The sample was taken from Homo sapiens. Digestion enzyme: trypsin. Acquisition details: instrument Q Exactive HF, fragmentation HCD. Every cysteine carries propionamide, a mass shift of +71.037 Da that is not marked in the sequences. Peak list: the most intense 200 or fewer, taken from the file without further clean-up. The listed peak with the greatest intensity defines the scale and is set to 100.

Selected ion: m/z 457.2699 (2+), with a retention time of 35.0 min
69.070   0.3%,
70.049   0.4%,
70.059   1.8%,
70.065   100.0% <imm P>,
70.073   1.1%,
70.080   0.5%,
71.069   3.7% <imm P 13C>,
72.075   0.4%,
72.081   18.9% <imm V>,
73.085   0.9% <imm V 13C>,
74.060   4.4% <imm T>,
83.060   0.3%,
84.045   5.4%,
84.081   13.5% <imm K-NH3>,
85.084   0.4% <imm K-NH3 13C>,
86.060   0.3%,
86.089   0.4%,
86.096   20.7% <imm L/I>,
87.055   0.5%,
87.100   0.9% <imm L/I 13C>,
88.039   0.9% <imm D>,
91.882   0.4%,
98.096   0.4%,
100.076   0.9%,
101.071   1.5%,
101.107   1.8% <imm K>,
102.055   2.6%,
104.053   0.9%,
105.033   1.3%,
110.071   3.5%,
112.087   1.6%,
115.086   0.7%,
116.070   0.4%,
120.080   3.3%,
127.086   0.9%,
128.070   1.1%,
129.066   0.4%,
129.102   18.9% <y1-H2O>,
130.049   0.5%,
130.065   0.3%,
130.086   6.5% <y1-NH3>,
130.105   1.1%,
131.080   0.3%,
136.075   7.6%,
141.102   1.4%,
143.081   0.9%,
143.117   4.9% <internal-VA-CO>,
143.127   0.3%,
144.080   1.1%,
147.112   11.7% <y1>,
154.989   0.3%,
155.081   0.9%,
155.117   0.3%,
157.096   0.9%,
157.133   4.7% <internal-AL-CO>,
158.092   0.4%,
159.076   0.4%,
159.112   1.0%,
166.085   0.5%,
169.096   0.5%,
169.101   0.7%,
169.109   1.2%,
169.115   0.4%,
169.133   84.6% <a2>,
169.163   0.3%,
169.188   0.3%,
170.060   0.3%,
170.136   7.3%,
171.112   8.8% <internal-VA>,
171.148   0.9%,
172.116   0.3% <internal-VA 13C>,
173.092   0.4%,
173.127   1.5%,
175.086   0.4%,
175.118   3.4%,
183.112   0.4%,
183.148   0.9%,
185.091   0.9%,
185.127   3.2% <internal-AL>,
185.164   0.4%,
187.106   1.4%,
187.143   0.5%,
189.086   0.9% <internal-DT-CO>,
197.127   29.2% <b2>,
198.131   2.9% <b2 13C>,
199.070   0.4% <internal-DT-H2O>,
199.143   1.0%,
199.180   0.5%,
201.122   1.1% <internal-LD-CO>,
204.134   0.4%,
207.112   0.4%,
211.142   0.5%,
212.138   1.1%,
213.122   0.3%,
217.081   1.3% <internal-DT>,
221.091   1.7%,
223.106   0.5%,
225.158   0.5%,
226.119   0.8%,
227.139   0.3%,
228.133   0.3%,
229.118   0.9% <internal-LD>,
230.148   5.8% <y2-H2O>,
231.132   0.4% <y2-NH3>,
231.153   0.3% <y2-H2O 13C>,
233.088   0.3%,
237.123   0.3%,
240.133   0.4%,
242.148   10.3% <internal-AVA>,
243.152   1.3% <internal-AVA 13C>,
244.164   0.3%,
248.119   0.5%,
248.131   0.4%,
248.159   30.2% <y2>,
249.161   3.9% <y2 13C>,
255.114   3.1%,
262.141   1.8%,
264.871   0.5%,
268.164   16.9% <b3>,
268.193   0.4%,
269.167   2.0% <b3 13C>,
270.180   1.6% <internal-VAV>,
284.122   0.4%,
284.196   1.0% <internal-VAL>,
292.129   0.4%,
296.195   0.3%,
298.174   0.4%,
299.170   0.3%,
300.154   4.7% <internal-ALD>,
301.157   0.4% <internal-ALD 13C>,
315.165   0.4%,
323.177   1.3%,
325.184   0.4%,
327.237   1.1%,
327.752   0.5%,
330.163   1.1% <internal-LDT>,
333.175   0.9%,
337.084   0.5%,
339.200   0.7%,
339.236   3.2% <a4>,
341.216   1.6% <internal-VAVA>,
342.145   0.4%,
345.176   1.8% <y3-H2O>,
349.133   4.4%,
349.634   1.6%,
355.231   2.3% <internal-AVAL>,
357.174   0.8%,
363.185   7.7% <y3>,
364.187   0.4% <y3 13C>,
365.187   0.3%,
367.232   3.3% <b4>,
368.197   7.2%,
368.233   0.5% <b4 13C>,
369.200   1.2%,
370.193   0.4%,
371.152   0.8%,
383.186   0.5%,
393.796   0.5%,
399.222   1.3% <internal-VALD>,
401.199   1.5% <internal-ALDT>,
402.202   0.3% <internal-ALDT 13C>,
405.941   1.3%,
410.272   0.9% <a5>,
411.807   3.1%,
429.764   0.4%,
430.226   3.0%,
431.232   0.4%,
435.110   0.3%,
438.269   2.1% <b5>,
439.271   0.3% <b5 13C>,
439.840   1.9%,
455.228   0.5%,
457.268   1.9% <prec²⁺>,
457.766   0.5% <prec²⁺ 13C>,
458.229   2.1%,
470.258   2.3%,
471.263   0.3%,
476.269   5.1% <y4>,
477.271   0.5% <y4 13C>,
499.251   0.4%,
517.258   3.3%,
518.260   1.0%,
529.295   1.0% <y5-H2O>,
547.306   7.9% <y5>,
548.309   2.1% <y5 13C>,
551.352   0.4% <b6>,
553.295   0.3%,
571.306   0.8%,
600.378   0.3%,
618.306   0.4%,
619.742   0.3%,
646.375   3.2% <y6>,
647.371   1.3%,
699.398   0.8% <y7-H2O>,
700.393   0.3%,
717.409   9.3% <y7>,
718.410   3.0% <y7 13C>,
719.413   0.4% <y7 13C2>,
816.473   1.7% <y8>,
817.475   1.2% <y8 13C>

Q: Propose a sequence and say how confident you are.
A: PVAVALDTK, 0.90

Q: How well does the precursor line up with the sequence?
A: The error is -3.0 ppm, given a calculated m/z of 457.2713.

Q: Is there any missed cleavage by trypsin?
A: The peptide contains none.